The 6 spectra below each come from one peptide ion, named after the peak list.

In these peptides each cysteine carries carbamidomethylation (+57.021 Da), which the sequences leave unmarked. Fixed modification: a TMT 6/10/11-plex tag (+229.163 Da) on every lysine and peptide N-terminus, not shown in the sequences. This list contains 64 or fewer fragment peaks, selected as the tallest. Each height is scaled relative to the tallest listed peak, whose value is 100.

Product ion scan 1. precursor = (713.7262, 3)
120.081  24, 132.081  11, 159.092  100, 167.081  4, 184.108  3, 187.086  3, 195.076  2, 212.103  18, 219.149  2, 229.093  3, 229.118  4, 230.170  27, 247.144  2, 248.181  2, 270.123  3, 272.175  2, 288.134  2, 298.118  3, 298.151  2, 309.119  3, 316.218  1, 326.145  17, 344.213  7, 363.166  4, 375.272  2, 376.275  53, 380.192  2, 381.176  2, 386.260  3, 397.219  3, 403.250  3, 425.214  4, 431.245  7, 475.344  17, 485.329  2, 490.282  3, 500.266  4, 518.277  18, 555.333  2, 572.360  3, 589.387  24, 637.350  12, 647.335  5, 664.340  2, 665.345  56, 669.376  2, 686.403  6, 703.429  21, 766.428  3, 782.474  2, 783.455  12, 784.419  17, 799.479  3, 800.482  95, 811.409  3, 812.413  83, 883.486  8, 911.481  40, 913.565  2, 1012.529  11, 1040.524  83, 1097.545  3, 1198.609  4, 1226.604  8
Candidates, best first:
1) NSSFFVEWIPNNVK - secure, 99%
Theoretical neutral mass: 2138.1566 Da
Error: +0.1 ppm
Backbone bonds with an ion: 13 of 13
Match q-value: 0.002
Observed mass: 2138.157 Da
Peak assignments:
- 120.081: F immonium
- 159.092: W immonium
- 184.108: int PN-CO
- 212.103: int PN
- 219.149: int FV-CO
- 229.093: int NN
- 229.118: int VE
- 230.170: tag ion
- 247.144: int FV
- 316.218: a1
- 326.145: int PNN
- 344.213: b1
- 376.275: y1
- 403.250: a2
- 425.214: int PNNV
- 431.245: b2
- 475.344: y2
- 490.282: a3
- 500.266: b3-H2O
- 518.277: b3
- 572.360: y3-NH3
- 589.387: y3
- 637.350: a4
- 647.335: b4-H2O
- 665.345: b4
- 686.403: y4-NH3
- 703.429: y4
- 783.455: y5-NH3
- 784.419: a5
- 800.482: y5
- 812.413: b5
- 883.486: a6
- 911.481: b6
- 913.565: y6
- 1012.529: a7
- 1040.524: b7
- 1198.609: a8
- 1226.604: b8

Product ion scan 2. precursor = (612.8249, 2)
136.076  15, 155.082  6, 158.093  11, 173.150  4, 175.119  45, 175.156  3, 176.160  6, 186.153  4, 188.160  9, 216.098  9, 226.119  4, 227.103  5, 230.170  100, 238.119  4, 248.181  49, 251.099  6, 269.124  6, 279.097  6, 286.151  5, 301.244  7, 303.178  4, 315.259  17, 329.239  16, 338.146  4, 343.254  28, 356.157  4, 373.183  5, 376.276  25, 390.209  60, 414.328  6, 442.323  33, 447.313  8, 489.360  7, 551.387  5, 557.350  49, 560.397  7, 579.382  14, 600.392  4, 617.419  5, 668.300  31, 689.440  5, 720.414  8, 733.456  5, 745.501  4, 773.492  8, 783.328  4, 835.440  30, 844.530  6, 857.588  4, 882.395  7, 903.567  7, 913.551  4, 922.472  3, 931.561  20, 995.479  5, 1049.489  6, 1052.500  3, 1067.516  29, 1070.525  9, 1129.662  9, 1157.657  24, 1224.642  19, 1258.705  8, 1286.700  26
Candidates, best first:
1) LVDYDSQR - secure, 99%
Theoretical neutral mass: 1223.6349 Da
Error: +0.3 ppm
Backbone bonds with an ion: 7 of 7
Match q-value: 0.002
Observed mass: 1223.635 Da
Peak assignments:
- 136.076: Y immonium
- 158.093: y1-NH3
- 175.119: y1
- 216.098: int SQ
- 230.170: tag ion
- 279.097: int DY
- 286.151: y2-NH3
- 303.178: y2
- 315.259: a1
- 343.254: b1
- 373.183: y3-NH3
- 390.209: y3
- 414.328: a2
- 442.323: b2
- 557.350: b3
- 668.300: y5
- 720.414: b4
- 783.328: y6
- 835.440: b5
- 882.395: y7
- 922.472: b6
- 1224.642: parent

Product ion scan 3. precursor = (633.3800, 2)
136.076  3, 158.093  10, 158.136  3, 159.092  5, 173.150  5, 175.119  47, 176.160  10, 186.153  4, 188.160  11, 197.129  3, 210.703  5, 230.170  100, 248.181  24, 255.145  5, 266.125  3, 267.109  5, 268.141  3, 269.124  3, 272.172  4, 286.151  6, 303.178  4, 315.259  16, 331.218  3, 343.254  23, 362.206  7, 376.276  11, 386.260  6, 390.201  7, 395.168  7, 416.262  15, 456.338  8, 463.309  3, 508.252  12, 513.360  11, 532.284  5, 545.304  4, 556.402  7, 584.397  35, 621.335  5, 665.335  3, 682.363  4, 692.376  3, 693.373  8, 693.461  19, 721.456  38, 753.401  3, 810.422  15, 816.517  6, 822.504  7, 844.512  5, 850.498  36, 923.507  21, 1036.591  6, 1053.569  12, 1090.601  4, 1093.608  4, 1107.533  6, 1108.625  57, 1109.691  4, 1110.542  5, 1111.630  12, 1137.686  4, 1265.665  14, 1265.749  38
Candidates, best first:
1) LLGAHEIQR - secure, 99%
Theoretical neutral mass: 1264.7455 Da
Error: -0.0 ppm
Backbone bonds with an ion: 8 of 8
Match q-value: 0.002
Observed mass: 1264.745 Da
Peak assignments:
- 158.093: y1-NH3
- 175.119: y1
- 230.170: tag ion
- 266.125: int GAH
- 286.151: y2-NH3
- 303.178: y2
- 315.259: a1
- 343.254: b1
- 395.168: int GAHE
- 416.262: y3
- 456.338: b2
- 508.252: int HEIQ
- 513.360: b3
- 545.304: y4
- 556.402: a4
- 584.397: b4
- 665.335: y5-NH3
- 682.363: y5
- 693.461: a5
- 721.456: b5
- 753.401: y6
- 810.422: y7
- 822.504: a6
- 850.498: b6
- 923.507: y8
- 1265.749: parent

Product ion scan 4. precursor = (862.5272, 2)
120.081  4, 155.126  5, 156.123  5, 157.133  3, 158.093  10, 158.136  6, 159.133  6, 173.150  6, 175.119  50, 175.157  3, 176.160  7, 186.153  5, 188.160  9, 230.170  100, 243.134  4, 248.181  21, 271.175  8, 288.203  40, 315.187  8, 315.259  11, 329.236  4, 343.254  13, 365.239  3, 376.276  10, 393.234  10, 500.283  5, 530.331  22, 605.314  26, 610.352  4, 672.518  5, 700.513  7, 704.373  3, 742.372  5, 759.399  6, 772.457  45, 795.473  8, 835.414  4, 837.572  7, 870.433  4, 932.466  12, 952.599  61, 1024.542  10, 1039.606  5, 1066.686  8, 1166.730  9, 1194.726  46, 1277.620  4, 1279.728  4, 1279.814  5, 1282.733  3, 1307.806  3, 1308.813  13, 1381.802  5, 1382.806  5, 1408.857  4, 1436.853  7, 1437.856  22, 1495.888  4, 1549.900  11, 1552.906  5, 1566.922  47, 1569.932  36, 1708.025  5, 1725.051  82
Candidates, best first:
1) LKHDLELEIR - secure, 99%
Theoretical neutral mass: 1723.0398 Da
Error: +0.0 ppm
Backbone bonds with an ion: 8 of 9
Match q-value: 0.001
Observed mass: 1723.040 Da
Peak assignments:
- 158.093: y1-NH3
- 175.119: y1
- 230.170: tag ion
- 271.175: y2-NH3
- 288.203: y2
- 315.259: a1
- 343.254: b1
- 530.331: y4
- 610.352: int KHD
- 672.518: a2
- 700.513: b2
- 772.457: y6
- 837.572: b3
- 952.599: b4
- 1024.542: y8
- 1166.730: a6
- 1194.726: b6
- 1279.814: a7
- 1307.806: b7
- 1381.802: y9
- 1382.806: y9 13C
- 1408.857: a8
- 1436.853: b8

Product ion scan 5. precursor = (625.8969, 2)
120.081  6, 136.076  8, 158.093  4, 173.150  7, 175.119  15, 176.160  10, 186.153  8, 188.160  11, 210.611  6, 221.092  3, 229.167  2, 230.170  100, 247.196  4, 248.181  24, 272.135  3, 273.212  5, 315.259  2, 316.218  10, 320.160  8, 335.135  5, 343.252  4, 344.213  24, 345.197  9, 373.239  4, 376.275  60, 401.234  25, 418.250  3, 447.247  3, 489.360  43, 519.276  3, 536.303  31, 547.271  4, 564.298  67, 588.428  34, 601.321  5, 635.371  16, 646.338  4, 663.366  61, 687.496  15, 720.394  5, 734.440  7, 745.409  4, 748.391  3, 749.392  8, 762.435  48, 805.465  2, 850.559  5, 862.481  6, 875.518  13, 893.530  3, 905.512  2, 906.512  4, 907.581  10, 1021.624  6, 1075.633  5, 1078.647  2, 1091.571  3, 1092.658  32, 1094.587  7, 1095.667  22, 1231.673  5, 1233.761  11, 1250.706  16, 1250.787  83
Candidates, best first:
1) NGYVVIK - secure, 98%
Theoretical neutral mass: 1249.7800 Da
Error: -0.6 ppm
Backbone bonds with an ion: 6 of 6
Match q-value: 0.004
Observed mass: 1249.779 Da
Peak assignments:
- 136.076: Y immonium
- 221.092: int GY
- 230.170: tag ion
- 316.218: a1
- 320.160: int GYV
- 344.213: b1
- 373.239: a2
- 376.275: y1
- 401.234: b2
- 489.360: y2
- 536.303: a3
- 547.271: b3-NH3
- 564.298: b3
- 588.428: y3
- 635.371: a4
- 646.338: b4-NH3
- 663.366: b4
- 687.496: y4
- 734.440: a5
- 745.409: b5-NH3
- 762.435: b5
- 850.559: y5
- 875.518: b6
- 907.581: y6
- 1250.787: parent

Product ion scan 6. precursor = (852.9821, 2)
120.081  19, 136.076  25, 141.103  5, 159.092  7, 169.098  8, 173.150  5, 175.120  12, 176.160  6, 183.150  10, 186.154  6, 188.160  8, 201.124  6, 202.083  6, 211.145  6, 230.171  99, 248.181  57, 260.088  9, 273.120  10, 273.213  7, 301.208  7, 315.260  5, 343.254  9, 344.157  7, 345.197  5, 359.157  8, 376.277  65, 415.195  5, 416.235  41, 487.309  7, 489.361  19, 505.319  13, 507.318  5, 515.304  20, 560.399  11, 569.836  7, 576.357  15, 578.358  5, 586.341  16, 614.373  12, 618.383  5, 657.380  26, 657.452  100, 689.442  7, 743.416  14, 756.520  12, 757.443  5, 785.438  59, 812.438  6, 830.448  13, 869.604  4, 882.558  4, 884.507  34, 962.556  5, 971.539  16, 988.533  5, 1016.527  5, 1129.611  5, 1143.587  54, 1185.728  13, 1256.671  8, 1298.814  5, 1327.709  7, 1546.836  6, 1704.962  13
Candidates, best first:
1) ADVVESWIAEK - secure, 99%
Theoretical neutral mass: 1703.9500 Da
Error: -0.2 ppm
Backbone bonds with an ion: 10 of 10
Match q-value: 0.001
Observed mass: 1703.950 Da
Peak assignments:
- 159.092: W immonium
- 230.171: tag ion
- 273.213: a1
- 301.208: b1
- 376.277: y1
- 416.235: b2
- 487.309: a3
- 505.319: y2
- 515.304: b3
- 576.357: y3
- 614.373: b4
- 689.442: y4
- 743.416: b5
- 812.438: b6-H2O
- 830.448: b6
- 962.556: y6
- 988.533: a7
- 1016.527: b7
- 1129.611: b8
- 1704.962: parent

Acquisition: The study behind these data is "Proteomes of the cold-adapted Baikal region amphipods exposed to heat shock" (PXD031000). The study compares the proteome response to acute heat shock in three amphipod species, two cold-adapted endemics and one widespread Holarctic species. Animals acclimated at 6 °C were exposed to 24.6 °C or kept at 6 °C for 24 h, with additional pre-exposure controls and a pooled reference, multiplexed by TMT 10-plex labelling. Protease used: trypsin. Spectra were acquired on Q Exactive. Peaks come from MaxQuant's processed lists, in which most multiply charged fragments are given as 1+.